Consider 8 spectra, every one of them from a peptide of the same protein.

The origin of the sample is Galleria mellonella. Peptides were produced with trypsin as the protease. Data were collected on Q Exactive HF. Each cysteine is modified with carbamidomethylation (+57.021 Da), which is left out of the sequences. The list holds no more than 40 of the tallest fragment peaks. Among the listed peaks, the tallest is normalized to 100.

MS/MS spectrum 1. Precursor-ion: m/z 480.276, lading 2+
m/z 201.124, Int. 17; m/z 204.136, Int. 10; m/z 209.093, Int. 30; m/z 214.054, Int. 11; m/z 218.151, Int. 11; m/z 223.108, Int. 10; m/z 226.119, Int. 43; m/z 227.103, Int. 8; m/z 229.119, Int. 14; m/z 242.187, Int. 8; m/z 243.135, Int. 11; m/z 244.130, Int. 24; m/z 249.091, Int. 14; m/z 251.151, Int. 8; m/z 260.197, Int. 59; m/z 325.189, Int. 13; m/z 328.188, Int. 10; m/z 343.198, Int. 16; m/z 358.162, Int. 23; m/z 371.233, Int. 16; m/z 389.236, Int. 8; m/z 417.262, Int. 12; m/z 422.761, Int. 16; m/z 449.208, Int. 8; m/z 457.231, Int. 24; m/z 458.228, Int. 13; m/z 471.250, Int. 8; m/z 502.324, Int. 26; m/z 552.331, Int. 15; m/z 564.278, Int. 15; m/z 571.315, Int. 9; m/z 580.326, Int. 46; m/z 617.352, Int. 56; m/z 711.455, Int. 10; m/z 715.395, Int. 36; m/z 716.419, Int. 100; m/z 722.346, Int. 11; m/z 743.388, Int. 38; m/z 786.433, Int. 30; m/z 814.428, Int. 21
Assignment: DKVDLELK (confident)
Identified fragments: 716.419 (y_6+); 260.197 (y_2+); 617.352 (y_5+); 226.119 (b_2-H2O+); 502.324 (y_4+); 457.231 (internal VDLE); 244.130 (b_2+); 358.162 (internal DLE); 201.124 (internal DL-CO); 422.761 (y_7++); 343.198 (b_3+); 371.233 (y_3-H2O+); 229.119 (internal DL); 325.189 (b_3-H2O+); 458.228 (b_4+); 243.135 (internal LE); 328.188 (internal VDL); 571.315 (b_5+); 389.236 (y_3+); 227.103 (b_2-NH3+); 242.187 (y_2-H2O+)

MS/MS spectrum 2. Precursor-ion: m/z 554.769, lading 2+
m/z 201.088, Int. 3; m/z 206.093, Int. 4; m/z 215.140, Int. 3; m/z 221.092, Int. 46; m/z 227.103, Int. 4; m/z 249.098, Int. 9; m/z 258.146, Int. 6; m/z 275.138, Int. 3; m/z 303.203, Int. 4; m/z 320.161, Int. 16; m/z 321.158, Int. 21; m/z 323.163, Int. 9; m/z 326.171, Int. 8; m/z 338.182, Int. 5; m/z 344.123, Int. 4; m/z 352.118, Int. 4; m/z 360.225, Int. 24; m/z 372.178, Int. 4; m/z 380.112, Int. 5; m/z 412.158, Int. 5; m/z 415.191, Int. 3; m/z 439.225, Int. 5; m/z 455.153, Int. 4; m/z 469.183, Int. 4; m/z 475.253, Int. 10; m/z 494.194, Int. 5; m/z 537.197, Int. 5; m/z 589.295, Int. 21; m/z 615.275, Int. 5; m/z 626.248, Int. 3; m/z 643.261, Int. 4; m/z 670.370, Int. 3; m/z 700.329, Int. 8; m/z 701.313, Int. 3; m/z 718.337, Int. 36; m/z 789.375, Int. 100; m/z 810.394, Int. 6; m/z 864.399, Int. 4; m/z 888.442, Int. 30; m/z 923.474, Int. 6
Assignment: GYVAENDGGVK (confident)
Identified fragments: 789.375 (y_8+); 221.092 (b_2+); 718.337 (y_7+); 888.442 (y_9+); 360.225 (y_4+); 589.295 (y_6+); 320.161 (b_3+); 475.253 (y_5+); 700.329 (y_7-H2O+); 344.123 (internal NDGG); 303.203 (y_3+); 201.088 (internal AE); 701.313 (y_7-NH3+)

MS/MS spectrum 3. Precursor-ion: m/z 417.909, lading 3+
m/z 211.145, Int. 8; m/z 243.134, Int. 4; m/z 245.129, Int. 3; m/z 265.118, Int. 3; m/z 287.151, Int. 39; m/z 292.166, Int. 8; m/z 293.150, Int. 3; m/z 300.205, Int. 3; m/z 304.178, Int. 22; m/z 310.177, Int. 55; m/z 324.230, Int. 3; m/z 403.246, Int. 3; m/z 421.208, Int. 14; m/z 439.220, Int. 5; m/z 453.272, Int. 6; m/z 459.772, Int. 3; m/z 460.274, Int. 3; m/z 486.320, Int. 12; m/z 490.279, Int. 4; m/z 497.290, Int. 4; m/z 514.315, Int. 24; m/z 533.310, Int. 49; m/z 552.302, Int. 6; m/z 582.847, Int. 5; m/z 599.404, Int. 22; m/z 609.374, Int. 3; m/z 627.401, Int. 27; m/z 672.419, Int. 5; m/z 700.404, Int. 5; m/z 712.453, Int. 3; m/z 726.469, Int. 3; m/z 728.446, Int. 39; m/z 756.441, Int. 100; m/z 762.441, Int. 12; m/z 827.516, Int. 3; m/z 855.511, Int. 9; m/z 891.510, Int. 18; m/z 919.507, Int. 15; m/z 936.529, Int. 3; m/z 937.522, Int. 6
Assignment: SVFRPIIEYK (confident)
Identified fragments: 310.177 (y_2+); 533.310 (y_8++); 514.315 (internal FRPI); 421.208 (y_3-H2O+); 762.441 (y_6+); 292.166 (y_2-H2O+); 552.302 (y_4+); 453.272 (internal PIIE); 439.220 (y_3+); 582.847 (y_9++); 490.279 (b_4+); 324.230 (internal PII); 460.274 (y_7++ 13C); 403.246 (internal VFR); 293.150 (y_2-NH3+); 459.772 (y_7++)

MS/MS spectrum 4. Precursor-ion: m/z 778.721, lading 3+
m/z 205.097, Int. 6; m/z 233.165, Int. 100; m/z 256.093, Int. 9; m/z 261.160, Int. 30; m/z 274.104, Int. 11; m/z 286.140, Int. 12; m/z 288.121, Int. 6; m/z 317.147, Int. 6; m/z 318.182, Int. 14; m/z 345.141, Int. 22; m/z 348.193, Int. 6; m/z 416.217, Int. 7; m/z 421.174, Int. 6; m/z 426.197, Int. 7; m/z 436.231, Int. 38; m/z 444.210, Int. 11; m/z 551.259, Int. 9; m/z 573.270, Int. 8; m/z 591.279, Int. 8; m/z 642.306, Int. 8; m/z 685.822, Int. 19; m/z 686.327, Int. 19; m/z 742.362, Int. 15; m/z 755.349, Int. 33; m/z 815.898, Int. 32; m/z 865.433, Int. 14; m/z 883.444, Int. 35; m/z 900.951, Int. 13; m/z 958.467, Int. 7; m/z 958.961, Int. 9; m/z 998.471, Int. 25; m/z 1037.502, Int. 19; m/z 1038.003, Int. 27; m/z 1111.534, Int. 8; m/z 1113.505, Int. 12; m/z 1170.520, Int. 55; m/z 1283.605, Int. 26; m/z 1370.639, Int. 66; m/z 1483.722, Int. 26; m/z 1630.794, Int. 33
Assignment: LFGTDAVFLSLGDDKGFDFNR (confident)
Identified fragments: 233.165 (a_2+); 1370.639 (y_12+); 1170.520 (y_10+); 436.231 (y_3+); 883.444 (y_7+); 1630.794 (y_14+); 755.349 (y_6+); 815.898 (y_14++); 261.160 (b_2+); 1038.003 (y_19++ 13C); 1483.722 (y_13+); 1283.605 (y_11+); 998.471 (y_8+); 345.141 (internal GTDA); 686.327 (y_12++ 13C); 1037.502 (y_19++); 685.822 (y_12++); 742.362 (y_13++); 865.433 (y_15++); 318.182 (b_3+); 900.951 (y_16++); 286.140 (internal DAV); 1113.505 (y_9+); 274.104 (internal GTD); 256.093 (internal GTD-H2O); 551.259 (y_4+); 958.961 (y_17++ 13C); 642.306 (y_11++); 958.467 (y_17++); 288.121 (internal TDA); 348.193 (internal FLS); 205.097 (internal FG); 421.174 (internal FGTD)

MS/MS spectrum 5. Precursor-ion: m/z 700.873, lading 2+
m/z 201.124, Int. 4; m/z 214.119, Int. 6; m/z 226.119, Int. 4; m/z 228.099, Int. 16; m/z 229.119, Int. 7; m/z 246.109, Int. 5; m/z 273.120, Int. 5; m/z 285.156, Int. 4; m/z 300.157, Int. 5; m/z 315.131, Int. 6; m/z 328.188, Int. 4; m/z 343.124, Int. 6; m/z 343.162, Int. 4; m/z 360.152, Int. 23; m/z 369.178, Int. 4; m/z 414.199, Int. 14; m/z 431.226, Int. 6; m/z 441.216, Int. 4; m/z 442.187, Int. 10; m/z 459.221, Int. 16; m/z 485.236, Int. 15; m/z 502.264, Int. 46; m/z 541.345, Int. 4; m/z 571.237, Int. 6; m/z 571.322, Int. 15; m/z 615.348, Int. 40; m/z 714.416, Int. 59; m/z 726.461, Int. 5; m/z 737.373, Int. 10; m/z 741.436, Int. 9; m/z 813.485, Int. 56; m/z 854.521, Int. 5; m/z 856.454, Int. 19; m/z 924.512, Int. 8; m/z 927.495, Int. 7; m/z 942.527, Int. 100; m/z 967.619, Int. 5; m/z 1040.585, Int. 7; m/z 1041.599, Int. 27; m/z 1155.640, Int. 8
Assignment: SSANVEVVLPTER (confident)
Identified fragments: 942.527 (y_8+); 714.416 (y_6+); 813.485 (y_7+); 502.264 (y_4+); 615.348 (y_5+); 1041.599 (y_9+); 360.152 (b_4+); 459.221 (b_5+); 228.099 (b_3-H2O+); 485.236 (y_4-NH3+); 414.199 (internal ANVE); 1155.640 (y_10+); 924.512 (y_8-H2O+); 229.119 (internal VE); 214.119 (internal NV); 571.237 (b_6-NH3+); 343.124 (b_4-NH3+); 431.226 (a_5+); 273.120 (internal SAN); 246.109 (b_3+); 328.188 (internal VEV); 285.156 (internal ANV); 201.124 (internal VE-CO); 343.162 (internal NVE)

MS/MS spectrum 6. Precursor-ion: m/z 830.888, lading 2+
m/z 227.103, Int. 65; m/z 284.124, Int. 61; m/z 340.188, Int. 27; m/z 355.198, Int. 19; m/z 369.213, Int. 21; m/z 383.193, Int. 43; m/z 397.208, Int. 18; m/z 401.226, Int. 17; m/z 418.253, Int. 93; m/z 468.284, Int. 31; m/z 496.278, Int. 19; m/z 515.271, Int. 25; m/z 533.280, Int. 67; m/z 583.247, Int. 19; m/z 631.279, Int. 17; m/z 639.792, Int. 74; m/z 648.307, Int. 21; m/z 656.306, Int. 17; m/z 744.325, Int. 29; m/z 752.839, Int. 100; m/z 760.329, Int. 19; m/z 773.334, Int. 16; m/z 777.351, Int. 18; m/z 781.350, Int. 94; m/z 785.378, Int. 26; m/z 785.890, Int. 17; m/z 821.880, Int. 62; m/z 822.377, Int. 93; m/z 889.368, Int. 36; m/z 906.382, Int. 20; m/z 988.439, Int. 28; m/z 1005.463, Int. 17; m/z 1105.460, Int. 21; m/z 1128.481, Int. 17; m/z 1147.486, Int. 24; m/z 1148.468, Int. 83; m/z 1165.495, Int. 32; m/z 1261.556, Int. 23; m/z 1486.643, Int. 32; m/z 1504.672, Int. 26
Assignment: VGPEICVEEDDSRR (confident)
Identified fragments: 752.839 (y_12++); 781.350 (y_13++); 418.253 (y_3+); 822.377 (prec-NH3++); 1148.468 (y_9-NH3+); 639.792 (y_10++); 533.280 (y_4+); 227.103 (internal PE); 821.880 (prec-H2O++); 284.124 (internal GPE); 383.193 (b_4+); 889.368 (y_7-NH3+); 1165.495 (y_9+); 1486.643 (b_13+); 468.284 (a_5+); 744.325 (y_12-NH3++); 988.439 (y_8-NH3+); 340.188 (internal PEI); 1504.672 (y_12+); 515.271 (y_4-H2O+); 1147.486 (y_9-H2O+); 1261.556 (y_10-NH3+); 648.307 (y_5+); 583.247 (y_9++); 355.198 (a_4+); 760.329 (y_6-NH3+); 496.278 (b_5+); 777.351 (y_6+); 397.208 (internal GPEI); 1128.481 (b_10+); 401.226 (y_3-NH3+); 1005.463 (y_8+); 631.279 (y_5-NH3+); 656.306 (b_6+)

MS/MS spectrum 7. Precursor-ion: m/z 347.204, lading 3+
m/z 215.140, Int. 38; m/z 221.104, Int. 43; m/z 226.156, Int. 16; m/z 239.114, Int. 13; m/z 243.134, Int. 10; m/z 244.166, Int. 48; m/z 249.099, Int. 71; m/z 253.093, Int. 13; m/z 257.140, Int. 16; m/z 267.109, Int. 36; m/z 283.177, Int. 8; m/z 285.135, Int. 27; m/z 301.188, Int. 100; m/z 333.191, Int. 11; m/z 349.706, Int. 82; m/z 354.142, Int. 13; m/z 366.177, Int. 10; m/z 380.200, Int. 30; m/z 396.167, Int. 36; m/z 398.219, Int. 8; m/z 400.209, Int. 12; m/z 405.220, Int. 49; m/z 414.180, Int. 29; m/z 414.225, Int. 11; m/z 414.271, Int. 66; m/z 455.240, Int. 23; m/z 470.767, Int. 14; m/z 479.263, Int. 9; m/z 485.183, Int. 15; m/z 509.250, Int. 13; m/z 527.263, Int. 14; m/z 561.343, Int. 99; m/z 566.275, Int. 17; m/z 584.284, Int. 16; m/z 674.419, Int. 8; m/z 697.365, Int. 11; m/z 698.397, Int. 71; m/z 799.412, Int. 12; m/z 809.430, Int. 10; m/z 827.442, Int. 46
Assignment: VIEHFLGPK (confident)
Identified fragments: 301.188 (y_3+); 561.343 (y_5+); 349.706 (y_6++); 249.099 (internal EH-H2O); 698.397 (y_6+); 414.271 (y_4+); 405.220 (y_7-H2O++); 244.166 (y_2+); 827.442 (y_7+); 215.140 (internal IE-CO); 396.167 (internal EHF-H2O); 267.109 (internal EH); 414.180 (internal EHF); 285.135 (internal HF); 455.240 (internal HFLG); 226.156 (y_2-H2O+); 257.140 (internal HF-CO); 527.263 (internal IEHF); 470.767 (y_8++); 239.114 (internal EH-CO); 414.225 (y_7++); 243.134 (internal IE); 809.430 (y_7-H2O+); 479.263 (b_4+); 398.219 (internal HFL); 283.177 (y_3-H2O+)

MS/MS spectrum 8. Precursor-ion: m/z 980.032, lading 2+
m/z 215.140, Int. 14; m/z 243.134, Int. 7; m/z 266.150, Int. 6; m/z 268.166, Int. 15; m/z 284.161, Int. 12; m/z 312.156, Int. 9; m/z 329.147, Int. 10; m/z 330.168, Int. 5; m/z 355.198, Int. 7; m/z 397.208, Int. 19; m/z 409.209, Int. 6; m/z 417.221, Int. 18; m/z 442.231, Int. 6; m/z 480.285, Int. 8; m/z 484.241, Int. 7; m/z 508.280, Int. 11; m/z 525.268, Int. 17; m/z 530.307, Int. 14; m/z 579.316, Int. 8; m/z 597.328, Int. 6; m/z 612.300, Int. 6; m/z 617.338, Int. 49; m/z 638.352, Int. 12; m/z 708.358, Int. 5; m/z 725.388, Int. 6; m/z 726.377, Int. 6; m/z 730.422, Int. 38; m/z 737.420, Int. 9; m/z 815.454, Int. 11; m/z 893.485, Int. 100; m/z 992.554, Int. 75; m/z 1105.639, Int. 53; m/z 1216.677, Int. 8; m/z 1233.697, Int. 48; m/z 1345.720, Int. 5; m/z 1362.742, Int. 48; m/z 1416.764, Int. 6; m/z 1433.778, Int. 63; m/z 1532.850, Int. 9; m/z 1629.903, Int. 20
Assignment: ELSPVAEQLVYLSLGNAR (confident)
Identified fragments: 893.485 (y_8+); 992.554 (y_9+); 1433.778 (y_13+); 1105.639 (y_10+); 617.338 (y_6+); 1233.697 (y_11+); 1362.742 (y_12+); 730.422 (y_7+); 1629.903 (y_15+); 397.208 (internal PVAE); 417.221 (y_4+); 525.268 (internal PVAEQ); 268.166 (internal PVA); 215.140 (a_2+); 530.307 (y_5+); 638.352 (internal PVAEQL); 284.161 (internal SPV); 508.280 (b_5-H2O+); 815.454 (y_15++); 329.147 (internal AEQ); 1532.850 (y_14+); 312.156 (b_3-H2O+); 579.316 (b_6-H2O+); 1216.677 (y_11-NH3+); 355.198 (internal SPVA); 243.134 (b_2+); 442.231 (internal AEQL); 266.150 (internal SPV-H2O); 1416.764 (y_13-NH3+); 409.209 (b_4-H2O+); 597.328 (b_6+); 1345.720 (y_12-NH3+); 708.358 (b_7-H2O+); 330.168 (b_3+)

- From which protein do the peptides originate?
  Apolipophorin isoform X1 (LOC113521068, A0A6J1X726).